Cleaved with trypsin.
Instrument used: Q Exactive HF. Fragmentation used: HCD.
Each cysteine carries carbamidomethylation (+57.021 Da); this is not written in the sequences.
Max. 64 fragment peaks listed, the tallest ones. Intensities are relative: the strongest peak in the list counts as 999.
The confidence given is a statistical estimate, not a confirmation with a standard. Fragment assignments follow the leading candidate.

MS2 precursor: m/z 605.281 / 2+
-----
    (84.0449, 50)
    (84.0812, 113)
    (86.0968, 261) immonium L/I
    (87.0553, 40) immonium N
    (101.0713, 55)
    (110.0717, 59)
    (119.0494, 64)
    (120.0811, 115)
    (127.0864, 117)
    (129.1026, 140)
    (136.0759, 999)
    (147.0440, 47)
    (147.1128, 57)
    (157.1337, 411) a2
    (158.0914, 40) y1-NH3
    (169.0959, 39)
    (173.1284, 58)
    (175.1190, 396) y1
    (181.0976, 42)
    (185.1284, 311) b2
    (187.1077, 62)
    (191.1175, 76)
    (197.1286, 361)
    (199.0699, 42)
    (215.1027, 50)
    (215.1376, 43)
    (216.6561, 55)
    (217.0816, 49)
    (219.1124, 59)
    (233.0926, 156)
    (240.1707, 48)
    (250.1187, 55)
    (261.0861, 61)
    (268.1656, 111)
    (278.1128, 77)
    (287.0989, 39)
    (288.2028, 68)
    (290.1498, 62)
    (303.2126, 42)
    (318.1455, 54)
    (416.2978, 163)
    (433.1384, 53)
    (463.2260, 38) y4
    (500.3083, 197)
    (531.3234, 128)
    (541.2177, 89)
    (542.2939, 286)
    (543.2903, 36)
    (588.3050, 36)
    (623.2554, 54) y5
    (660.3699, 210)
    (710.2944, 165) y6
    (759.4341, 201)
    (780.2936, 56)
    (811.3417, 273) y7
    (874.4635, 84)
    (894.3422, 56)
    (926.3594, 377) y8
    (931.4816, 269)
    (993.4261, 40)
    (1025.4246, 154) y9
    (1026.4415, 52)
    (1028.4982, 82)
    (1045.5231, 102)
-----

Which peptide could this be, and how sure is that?
1) ALVDTSCSSNR - 99%
Looks chimeric with: YNGDVEDIKR (2+, m/z 604.80): b2 278.1128, y2 303.2126, y3 416.2978, y4 531.3234, y5 660.3699, y6 759.4341, y7 874.4635, y8 931.4816, y9 1045.5231